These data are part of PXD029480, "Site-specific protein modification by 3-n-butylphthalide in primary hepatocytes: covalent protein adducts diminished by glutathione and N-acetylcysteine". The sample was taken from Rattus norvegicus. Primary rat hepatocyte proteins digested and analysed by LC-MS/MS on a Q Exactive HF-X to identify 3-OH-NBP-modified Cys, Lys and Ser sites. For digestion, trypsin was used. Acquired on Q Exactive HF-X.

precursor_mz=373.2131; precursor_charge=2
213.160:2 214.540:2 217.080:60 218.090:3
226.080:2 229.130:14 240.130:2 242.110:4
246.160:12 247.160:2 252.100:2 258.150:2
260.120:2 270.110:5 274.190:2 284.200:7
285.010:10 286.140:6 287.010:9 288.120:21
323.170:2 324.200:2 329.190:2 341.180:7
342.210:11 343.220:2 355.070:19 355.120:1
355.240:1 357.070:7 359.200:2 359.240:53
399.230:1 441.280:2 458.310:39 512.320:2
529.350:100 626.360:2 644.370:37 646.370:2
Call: TDAVLAR - very strong
Modifications: none
Elemental formula: C31H56N10O11
Calculated mass: 744.4130 Da
Error: -1.8 ppm
Explained intensity: 81%
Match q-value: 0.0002
Protein: Ornithine transcarbamylase, mitochondrial (Otc, P00481)
Location: 135-141
Taxon: Rattus norvegicus
Peptide ends: one end was not made by the enzyme
Order not shown by the fragments: A6-R7
Identified fragments:
mz,ion
529.350,y5
217.080,b2
359.240,y3
458.310,y4
644.370,y6
288.120,b3
229.130,y2-NH3
246.160,y2
342.210,y3-NH3
284.200,internal AVL
286.140,internal DAV
270.110,b3-H2O
441.280,y4-NH3
213.160,internal VL
512.320,y5-NH3
626.360,y6-H2O
260.120,a3